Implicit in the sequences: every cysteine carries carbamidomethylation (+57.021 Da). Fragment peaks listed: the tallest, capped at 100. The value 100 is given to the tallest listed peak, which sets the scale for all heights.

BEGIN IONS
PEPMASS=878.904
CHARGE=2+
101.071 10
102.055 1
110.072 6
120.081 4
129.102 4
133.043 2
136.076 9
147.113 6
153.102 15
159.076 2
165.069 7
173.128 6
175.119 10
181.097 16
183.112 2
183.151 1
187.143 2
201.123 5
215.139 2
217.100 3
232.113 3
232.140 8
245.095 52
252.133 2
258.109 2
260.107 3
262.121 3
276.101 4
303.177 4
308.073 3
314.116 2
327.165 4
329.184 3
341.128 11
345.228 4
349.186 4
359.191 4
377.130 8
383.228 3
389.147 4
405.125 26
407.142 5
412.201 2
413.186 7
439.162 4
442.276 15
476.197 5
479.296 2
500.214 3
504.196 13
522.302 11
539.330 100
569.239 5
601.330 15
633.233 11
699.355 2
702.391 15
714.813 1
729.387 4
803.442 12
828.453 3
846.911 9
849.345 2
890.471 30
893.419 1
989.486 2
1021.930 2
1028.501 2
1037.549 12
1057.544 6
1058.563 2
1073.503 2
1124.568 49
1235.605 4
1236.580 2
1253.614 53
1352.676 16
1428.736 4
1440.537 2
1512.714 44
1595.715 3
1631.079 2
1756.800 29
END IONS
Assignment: PM(ox)CVESFSTYPPLGR
Chance of being right: 70%
Could also be: P(ox)MCVESFSTYPPLGR (confidence 25%)
Same sequence; the site is what is uncertain.
Protein match: Elongation factor 1-alpha (eef1a, Q92005); Protein positions: 409-423; Species: Danio rerio; Neutral mass: 1755.793 Da
Fragment assignments (best match): immonium E at 102.055; immonium F at 120.081; immonium C(cam) at 133.043; immonium Y at 136.076; y1 at 175.119; b2-CH4SO at 181.097; a2 at 217.100; internal CV-CO at 232.113; y2 at 232.140; b2 at 245.095; internal CV at 260.107; internal M(ox)C at 308.073; b3-CH4SO at 341.128; y3 at 345.228; a3 at 377.130; internal CVE at 389.147; b3 at 405.125; internal M(ox)CV at 407.142; y4 at 442.276; a4 at 476.197; b4 at 504.196; y5-NH3 at 522.302; y5 at 539.330; b5-CH4SO at 569.239; b5 at 633.233; y6 at 702.391; y7 at 803.442; y8 at 890.471; y9 at 1037.549; y10 at 1124.568; y11-H2O at 1235.605; y11-NH3 at 1236.580; y11 at 1253.614; y12 at 1352.676; y13 at 1512.714; prec at 1756.800

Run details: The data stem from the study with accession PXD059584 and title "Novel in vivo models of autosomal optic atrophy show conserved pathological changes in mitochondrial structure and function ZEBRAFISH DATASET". The sample originates from Danio rerio. 25 larval heads lysed in LYSE buffer with beads and sonication; iST kit (PreOmics) digestion; C18 nano-LC (Ultimate 3000 RSLCnano) on Q Exactive, HCD; MaxQuant label-free quantification. Conditions of this sample: material: larval heads. The peptides come from proteins digested with trypsin. The mass spectrometer used for acquisition was Q Exactive. Peaks come from MaxQuant's processed lists, in which most multiply charged fragments are given as 1+.